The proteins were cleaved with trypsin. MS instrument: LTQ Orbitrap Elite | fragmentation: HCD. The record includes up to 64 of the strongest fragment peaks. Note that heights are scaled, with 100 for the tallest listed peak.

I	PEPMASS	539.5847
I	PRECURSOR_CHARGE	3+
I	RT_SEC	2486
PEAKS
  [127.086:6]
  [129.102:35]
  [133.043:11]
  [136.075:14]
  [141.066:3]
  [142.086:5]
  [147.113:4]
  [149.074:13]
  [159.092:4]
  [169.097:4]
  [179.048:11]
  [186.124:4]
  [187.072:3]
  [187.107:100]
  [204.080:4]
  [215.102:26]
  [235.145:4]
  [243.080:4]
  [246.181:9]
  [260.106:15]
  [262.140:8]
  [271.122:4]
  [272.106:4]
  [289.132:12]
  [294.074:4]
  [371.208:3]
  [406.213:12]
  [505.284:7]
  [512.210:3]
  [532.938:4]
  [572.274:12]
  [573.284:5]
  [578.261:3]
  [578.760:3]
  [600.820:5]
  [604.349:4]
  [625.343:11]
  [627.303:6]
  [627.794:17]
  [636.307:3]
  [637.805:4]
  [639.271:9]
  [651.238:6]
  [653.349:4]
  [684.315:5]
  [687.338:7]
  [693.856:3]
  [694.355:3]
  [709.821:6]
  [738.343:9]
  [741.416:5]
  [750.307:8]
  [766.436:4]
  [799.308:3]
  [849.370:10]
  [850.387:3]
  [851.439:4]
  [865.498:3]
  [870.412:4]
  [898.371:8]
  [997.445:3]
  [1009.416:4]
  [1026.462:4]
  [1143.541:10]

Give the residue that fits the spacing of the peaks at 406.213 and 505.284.
The distance between the peaks is 99.071, which fits the residue mass of valine (V), 99.068.

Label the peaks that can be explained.
y_2	246.181
y_3	406.213
y_4	505.284
y_5	604.349
y_6	741.416
y_6++	371.208
y_10	1143.541
y_10++	572.274
y_11++	636.307
b_2	215.102
y_11-H2O++	627.303
y_11-NH3++	627.794
a_2	187.107
imm. C(cam)	133.043

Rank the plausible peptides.
DVMQGTDEHVVC[Carbamidomethyl]KV [99%]

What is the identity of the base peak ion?
The peak at m/z 187.107 is a_2: the first 2 residues (DV), charge 1+, minus CO.

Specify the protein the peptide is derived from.
Immunoglobulin heavy constant mu (IGHM, P01871), residues 77 to 90.

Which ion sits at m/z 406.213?
What appears at m/z 406.213 is y_3, namely the last 3 residues (CKV), charge 1+.